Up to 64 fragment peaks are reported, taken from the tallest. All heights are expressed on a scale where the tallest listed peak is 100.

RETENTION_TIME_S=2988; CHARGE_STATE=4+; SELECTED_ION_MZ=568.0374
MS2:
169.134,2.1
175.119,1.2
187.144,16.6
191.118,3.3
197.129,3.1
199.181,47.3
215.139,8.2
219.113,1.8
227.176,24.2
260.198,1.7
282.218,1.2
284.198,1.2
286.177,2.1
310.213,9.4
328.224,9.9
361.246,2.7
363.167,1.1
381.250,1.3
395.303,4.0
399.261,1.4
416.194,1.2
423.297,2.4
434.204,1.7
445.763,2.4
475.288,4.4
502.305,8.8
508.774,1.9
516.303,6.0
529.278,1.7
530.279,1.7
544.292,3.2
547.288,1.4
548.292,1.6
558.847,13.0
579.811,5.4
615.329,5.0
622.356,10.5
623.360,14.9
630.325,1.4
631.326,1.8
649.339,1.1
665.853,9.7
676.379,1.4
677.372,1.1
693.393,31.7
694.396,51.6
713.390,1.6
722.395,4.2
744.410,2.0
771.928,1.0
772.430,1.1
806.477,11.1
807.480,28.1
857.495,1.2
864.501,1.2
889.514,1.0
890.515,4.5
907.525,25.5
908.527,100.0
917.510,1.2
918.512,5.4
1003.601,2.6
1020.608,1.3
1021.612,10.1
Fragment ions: {"y1": 175.119, "y9^2": 508.774, "y10^2": 544.292, "y11^2": 579.811, "y12^2": 615.329, "y13^2": 665.853, "y14^2": 722.395, "y15^2": 771.928, "b2": 219.113, "y14-H2O^2": 713.390, "a2": 191.118, "y15^2 iso1": 772.430}
Leading candidate: AFFGGSC[Carbamidomethyl]VLTAAAAAATFRSHR
Confidence: fairly confident
Modifications: carbamidomethylation on C7; Molecular formula: C100H153N31O28S; Theoretical neutral mass: 2268.1222 Da; Matched intensity: 7%; Cleavages seen: 9 of 21; Neutral mass: 2268.120 Da; Termini: one end was not made by the enzyme; Order taken from the database: A1-F2, F3-C7, A14-H21

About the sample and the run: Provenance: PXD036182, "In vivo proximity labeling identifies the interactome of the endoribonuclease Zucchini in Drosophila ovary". The biological material was derived from Drosophila melanogaster. Proteins were subjected to digestion with trypsin. Mass spectrometer: Orbitrap Eclipse. Fragmentation method: HCD.